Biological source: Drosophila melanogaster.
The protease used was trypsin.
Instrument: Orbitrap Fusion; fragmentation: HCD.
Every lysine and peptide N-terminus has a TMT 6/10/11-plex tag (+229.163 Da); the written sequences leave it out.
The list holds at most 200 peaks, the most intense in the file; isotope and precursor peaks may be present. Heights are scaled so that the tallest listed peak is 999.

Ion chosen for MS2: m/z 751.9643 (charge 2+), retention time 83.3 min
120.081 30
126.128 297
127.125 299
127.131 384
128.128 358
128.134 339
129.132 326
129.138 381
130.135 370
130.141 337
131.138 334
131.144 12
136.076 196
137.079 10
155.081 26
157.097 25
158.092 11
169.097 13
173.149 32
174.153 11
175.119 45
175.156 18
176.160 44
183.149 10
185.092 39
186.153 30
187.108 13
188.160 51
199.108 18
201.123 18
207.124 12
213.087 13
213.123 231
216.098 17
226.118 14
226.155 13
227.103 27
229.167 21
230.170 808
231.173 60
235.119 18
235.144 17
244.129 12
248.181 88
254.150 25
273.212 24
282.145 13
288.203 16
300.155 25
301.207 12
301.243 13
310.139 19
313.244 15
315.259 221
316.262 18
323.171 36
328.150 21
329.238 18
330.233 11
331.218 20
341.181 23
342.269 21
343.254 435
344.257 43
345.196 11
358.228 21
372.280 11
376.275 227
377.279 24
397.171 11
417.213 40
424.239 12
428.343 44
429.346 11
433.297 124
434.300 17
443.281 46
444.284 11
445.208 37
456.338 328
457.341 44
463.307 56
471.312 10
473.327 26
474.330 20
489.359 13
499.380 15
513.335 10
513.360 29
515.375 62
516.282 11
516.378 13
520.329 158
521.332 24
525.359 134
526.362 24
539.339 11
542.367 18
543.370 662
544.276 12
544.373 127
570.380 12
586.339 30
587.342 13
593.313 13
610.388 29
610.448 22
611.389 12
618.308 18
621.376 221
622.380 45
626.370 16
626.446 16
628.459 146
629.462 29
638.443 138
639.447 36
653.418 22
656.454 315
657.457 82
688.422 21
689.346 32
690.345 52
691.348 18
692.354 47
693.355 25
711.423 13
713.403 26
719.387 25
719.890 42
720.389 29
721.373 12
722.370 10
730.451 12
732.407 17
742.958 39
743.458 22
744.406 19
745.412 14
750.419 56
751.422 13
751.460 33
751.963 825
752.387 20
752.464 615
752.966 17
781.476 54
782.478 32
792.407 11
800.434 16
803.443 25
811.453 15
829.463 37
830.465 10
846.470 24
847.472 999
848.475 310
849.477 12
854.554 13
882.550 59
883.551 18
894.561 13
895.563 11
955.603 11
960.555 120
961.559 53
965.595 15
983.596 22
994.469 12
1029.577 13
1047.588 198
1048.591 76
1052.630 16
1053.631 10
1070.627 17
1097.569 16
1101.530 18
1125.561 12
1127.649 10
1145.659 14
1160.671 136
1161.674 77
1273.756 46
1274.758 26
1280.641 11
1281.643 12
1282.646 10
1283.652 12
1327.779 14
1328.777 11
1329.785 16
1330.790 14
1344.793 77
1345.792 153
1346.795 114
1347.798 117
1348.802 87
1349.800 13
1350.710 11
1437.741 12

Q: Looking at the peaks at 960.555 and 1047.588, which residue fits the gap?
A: The step is 87.033; serine (S) has residue mass 87.032 and matches it.

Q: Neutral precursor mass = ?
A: Applying (m/z − 1.00728) × 2 yields 1501.914 Da.

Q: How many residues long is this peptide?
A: Residues: 10.

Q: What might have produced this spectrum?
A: LLSLPETSGK
Assignment confidence: 99%

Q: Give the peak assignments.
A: reporter at 126.128, reporter at 127.125, reporter at 127.131, reporter at 128.128, reporter at 128.134, reporter at 129.132, reporter at 129.138, reporter at 130.135, reporter at 130.141, reporter at 131.138, reporter at 131.144, internal PE-CO at 199.108, internal LS at 201.123, internal PE at 227.103, tag ion at 230.170, tag ion isotope at 231.173, internal PET-H2O at 310.139, a1 at 315.259, a1 isotope at 316.262, internal PET at 328.150, b1 at 343.254, b1 isotope at 344.257, y1 at 376.275, y1 isotope at 377.279, y6 2+ at 424.239, a2 at 428.343, a2 isotope at 429.346, y2 at 433.297, y2 isotope at 434.300, b2 at 456.338, b2 isotope at 457.341, a3 at 515.375, a3 isotope at 516.378, y3 at 520.329, y3 isotope at 521.332, b3-H2O at 525.359, b3-H2O isotope at 526.362, b3 at 543.370, b3 isotope at 544.373, y4 at 621.376, y4 isotope at 622.380, a4 at 628.459, a4 isotope at 629.462, b4-H2O at 638.443, b4-H2O isotope at 639.447, b4 at 656.454, b4 isotope at 657.457, y5-H2O at 732.407, precursor-H2O 2+ at 742.958, precursor-H2O 2+ isotope at 743.458, precursor 2+ at 751.963, precursor 2+ isotope at 752.464, precursor 2+ 2nd isotope at 752.966, y6-H2O at 829.463, y6-H2O isotope at 830.465, y6 at 847.472, y6 isotope at 848.475, y6 2nd isotope at 849.477, a6 at 854.554, b6 at 882.550, b6 isotope at 883.551, a7 at 955.603, y7 at 960.555, y7 isotope at 961.559, b7-H2O at 965.595, b7 at 983.596, y8-H2O at 1029.577, y8 at 1047.588, y8 isotope at 1048.591, b8 at 1070.627, b9 at 1127.649, y9 at 1160.671, y9 isotope at 1161.674

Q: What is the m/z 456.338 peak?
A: At m/z 456.338: b2, corresponding to the first 2 residues (LL), charge 1+.

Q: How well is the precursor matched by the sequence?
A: Calculated m/z: 751.9633; error: +1.3 ppm.

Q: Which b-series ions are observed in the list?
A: b1, b2, b3, b4, b6, b7, b8 and b9.